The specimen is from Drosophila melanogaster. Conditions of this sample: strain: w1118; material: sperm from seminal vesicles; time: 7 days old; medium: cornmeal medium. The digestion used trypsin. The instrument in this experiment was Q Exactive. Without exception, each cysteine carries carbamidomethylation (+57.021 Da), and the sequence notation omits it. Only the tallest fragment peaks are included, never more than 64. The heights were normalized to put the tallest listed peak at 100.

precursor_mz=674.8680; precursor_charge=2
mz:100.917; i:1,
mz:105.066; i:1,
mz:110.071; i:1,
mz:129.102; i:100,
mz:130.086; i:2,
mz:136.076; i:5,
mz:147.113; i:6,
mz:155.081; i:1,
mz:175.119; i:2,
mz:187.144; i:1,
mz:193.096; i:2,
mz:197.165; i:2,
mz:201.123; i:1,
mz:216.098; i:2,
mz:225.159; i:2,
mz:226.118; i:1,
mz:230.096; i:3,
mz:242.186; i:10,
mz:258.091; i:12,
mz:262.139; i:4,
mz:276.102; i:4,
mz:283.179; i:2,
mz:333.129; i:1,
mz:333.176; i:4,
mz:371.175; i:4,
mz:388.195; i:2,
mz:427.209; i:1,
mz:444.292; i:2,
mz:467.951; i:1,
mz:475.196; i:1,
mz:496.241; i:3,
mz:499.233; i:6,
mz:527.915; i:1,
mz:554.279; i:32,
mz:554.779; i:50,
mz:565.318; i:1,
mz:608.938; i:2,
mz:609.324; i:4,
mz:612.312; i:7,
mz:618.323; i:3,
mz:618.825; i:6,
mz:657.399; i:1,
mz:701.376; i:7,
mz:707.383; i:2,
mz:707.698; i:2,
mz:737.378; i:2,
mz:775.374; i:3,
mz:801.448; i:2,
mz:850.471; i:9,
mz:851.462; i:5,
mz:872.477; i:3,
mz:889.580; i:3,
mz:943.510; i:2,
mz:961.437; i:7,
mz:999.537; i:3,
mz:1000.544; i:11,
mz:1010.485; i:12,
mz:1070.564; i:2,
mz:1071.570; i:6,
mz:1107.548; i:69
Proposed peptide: LKPCLQLYADK
Certainty: high
Formula: C61H101N15O17S
Calculated monoisotopic mass: 1347.7221 Da
Precursor mass error: -0.5 ppm
Share of listed intensity explained: 60%
Bond coverage: 9 of 10
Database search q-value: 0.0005
Taxon: Drosophila melanogaster
Order not fixed by the main ion series: P3-C4
What each peak is: 147.113 (y1), 262.139 (y2), 333.176 (y3), 496.241 (y4), 609.324 (y5), 737.378 (y6), 850.471 (y7), 1107.548 (y9), 554.279 (y9^2), 618.323 (y10^2), 242.186 (b2), 129.102 (y1-H2O), 130.086 (y1-NH3), 225.159 (b2-NH3), 999.537 (b8-NH3), 1070.564 (b9-NH3), 371.175 (internal PCL), 499.233 (internal PCLQ), 136.076 (Y immonium)